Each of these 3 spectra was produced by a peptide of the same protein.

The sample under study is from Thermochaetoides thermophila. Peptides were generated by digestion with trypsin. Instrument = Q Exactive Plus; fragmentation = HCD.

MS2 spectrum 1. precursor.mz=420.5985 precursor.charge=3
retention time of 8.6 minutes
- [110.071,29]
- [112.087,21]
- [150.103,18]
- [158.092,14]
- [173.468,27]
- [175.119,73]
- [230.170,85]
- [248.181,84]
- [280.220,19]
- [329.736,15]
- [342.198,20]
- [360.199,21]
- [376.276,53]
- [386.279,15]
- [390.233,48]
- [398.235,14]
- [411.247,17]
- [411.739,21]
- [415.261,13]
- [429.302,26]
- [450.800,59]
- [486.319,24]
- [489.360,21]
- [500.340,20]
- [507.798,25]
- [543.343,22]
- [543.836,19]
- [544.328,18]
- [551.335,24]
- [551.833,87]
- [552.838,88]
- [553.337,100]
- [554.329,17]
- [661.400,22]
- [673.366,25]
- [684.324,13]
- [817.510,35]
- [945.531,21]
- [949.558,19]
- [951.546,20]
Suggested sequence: [TMT6plex]-K[TMT6plex]ALEANR (confidence 99%)
Fragment ions: 175.119 y1, 360.199 y3, 673.366 y6, 329.736 b2++, 386.279 b3++, 450.800 b4++, 486.319 b5++, 543.343 b6++, 158.092 y1-NH3, 112.087 R-NH3 immonium, 230.170 tag ion

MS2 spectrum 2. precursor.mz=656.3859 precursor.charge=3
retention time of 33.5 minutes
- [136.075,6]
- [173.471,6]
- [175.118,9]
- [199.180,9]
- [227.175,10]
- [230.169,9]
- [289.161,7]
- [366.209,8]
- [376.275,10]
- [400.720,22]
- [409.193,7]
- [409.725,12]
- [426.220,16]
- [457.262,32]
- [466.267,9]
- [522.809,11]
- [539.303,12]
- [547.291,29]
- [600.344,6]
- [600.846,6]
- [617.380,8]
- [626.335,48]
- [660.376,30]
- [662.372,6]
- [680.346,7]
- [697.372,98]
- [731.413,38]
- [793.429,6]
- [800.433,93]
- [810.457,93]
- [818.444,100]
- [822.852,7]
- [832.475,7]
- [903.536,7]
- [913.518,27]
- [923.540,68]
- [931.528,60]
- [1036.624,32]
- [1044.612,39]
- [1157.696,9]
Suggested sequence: [TMT6plex]-TTDLASILLLASLHNR (confidence 99%)
Fragment ions: 175.118 y1, 289.161 y2, 426.220 y3, 539.303 y4, 626.335 y5, 697.372 y6, 810.457 y7, 923.540 y8, 1036.624 y9, 547.291 b3, 660.376 b4, 731.413 b5, 818.444 b6, 931.528 b7, 1044.612 b8, 1157.696 b9, 409.193 y3-NH3, 680.346 y6-NH3, 793.429 y7-NH3, 800.433 b6-H2O, 913.518 b7-H2O, 903.536 a7, 199.180 int. IL-CO, 227.175 int. IL, 230.169 tag ion

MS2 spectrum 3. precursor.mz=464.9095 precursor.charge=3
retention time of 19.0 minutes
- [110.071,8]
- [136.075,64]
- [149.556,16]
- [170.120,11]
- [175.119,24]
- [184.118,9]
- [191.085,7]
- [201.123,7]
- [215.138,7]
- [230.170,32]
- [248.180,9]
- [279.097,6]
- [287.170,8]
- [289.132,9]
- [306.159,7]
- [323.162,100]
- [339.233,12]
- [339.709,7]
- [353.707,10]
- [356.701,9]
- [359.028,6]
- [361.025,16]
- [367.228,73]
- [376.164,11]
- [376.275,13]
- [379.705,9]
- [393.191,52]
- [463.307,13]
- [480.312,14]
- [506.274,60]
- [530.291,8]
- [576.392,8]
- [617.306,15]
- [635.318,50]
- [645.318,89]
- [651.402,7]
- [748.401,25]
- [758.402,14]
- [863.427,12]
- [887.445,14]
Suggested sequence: [TMT6plex]-HYDLEISMR (confidence 99%)
Fragment ions: 175.119 y1, 306.159 y2, 393.191 y3, 506.274 y4, 635.318 y5, 748.401 y6, 863.427 y7, 367.228 b1, 184.118 b1++, 530.291 b2, 645.318 b3, 323.162 b3++, 758.402 b4, 379.705 b4++, 887.445 b5, 289.132 y2-NH3, 376.164 y3-NH3, 617.306 y5-H2O, 339.233 a1, 201.123 int. IS, 279.097 int. YD, 110.071 H immonium, 136.075 Y immonium, 230.170 tag ion

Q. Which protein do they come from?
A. Pyrimidine-specific carbamoyl phosphate synthase-aspartate carbamoyl transferase (CTHT_0032600, G0S583, Chaetomium thermophilum).